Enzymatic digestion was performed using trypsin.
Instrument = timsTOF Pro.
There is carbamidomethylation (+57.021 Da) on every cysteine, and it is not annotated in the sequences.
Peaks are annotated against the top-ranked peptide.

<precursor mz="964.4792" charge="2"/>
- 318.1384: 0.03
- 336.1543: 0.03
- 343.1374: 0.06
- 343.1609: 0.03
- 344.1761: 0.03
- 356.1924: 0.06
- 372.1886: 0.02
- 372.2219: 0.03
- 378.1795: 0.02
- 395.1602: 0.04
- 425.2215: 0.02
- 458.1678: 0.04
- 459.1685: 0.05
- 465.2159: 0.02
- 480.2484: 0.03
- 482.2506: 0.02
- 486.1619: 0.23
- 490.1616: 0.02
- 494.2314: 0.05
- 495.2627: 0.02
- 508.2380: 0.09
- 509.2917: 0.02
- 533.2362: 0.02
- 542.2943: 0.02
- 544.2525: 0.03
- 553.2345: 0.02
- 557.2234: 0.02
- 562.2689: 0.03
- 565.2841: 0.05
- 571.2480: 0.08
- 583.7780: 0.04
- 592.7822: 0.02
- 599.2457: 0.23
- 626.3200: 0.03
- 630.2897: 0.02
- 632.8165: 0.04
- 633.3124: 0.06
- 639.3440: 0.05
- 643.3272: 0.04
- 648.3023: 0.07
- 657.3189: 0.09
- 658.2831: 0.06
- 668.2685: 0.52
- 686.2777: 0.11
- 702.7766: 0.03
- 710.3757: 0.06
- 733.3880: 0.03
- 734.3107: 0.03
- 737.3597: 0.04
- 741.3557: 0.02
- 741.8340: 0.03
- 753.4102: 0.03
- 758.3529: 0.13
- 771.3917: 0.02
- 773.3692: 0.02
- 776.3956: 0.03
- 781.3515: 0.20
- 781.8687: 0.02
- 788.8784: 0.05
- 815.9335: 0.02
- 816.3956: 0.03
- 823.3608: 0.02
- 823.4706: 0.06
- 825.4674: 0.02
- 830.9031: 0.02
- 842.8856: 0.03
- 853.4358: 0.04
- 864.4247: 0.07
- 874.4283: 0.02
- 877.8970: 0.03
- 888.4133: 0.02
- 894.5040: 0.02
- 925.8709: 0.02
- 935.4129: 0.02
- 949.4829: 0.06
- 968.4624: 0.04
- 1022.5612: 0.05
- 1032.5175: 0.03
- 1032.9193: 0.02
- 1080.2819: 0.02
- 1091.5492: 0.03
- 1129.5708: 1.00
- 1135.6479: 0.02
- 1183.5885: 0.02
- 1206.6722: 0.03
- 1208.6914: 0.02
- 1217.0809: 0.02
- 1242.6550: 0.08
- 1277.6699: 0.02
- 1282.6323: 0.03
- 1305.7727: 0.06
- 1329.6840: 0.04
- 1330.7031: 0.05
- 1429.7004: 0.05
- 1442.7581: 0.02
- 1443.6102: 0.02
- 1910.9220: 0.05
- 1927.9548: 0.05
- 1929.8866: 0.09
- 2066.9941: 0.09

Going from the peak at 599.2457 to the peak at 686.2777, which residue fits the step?
The gap amounts to 87.0320; the matching residue is serine (S) at residue mass 87.0320.

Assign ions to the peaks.
372.2219: y3
733.3880: y6
864.4247: y7
1032.5175: y9
1129.5708: y10
565.2841: y10(2+)
1242.6550: y11
1329.6840: y12
1442.7581: y13
486.1619: b4
599.2457: b5
686.2777: b6
668.2685: b6-H2O
781.3515: b7-H2O
458.1678: a4
571.2480: a5
658.2831: a6
378.1795: internal MFV
544.2525: internal PPAMF
643.3272: internal PPAMFV

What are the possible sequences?
[-17.0265]-QVDCLSLPPAMFVDPQK [good, 90%]
Probably mixed in: QQNAYGGFSSTQDTVVALQALALYSTR (3+), giving y5 639.3440, y6 710.3757, y8 894.5040, y9 1022.5612, y10 1135.6479, y11 1206.6722